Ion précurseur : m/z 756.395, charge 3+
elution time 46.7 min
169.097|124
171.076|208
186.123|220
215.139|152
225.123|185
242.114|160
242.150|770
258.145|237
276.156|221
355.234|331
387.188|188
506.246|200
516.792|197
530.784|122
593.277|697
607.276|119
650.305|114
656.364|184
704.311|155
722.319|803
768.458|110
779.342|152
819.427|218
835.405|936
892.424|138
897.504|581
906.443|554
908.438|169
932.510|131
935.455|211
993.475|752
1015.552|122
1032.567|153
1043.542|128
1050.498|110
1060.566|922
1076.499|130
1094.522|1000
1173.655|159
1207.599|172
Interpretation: LQLVK(cam)EEYITSALESTEEK [45%] or LQLVKE(cam)EYITSALESTEEK [25%] or something unlisted [30%]
Annotation for the first candidate:
  215.139 int(IT)
  225.123 b2-NH3
  242.150 b2
  258.145 y2-H2O
  276.156 y2
  355.234 b3
  387.188 y3-H2O
  506.246 y4
  530.784 b8++
  593.277 y5
  607.276 int(K(cam)EEY)
  704.311 y6-H2O
  722.319 y6
  768.458 b6
  835.405 y7
  897.504 b7
  906.443 y8
  993.475 y9
  1032.567 a8
  1043.542 b8-NH3
  1060.566 b8
  1094.522 y10
  1173.655 b9
  1207.599 y11

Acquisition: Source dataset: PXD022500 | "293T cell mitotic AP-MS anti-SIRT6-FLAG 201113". Sample: Homo sapiens. The study asks how SIRT6 and the anaphase-promoting complex (APC/C) regulate each other during mitosis. HEK293T cells stably expressing FLAG-tagged SIRT6 or an empty vector were arrested in mitosis with paclitaxel, and anti-FLAG immunoprecipitates were analysed by affinity purification mass spectrometry to find SIRT6 interaction partners. Conditions of this sample: strain: HEK293T; material: cells; treatment: paclitaxel (mitotic arrest); time: mitosis; medium: DMEM with 10% fetal bovine serum; extract: anti-FLAG immunoprecipitation, in-gel digest. The digestion used trypsin. Instrument: Q Exactive HF (fragmentation by HCD).